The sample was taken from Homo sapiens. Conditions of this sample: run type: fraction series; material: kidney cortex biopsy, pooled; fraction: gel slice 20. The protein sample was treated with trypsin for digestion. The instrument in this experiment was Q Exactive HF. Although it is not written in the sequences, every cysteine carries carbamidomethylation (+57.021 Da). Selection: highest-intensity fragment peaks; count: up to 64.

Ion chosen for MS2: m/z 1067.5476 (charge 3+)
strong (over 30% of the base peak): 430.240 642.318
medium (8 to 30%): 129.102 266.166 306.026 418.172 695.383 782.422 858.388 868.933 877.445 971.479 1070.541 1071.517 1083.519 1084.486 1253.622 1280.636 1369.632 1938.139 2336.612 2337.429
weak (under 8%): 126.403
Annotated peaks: 430.240 y4, 642.318 y6 +PD, 858.388 y8 +TD, 971.479 y9 +L, 1070.541 y10 +V, 695.383 b6, 782.422 b7 +S, 1083.519 b9 +WD, 1253.622 b11 +GL, 877.445 b16 2+, 868.933 b16-NH3 2+
Suggested sequence: (+26.02)-NRPTSISWDGLDSGKLYTLVLTDPDAPSR (confidence 0.35)
Observed mass: 3199.621 Da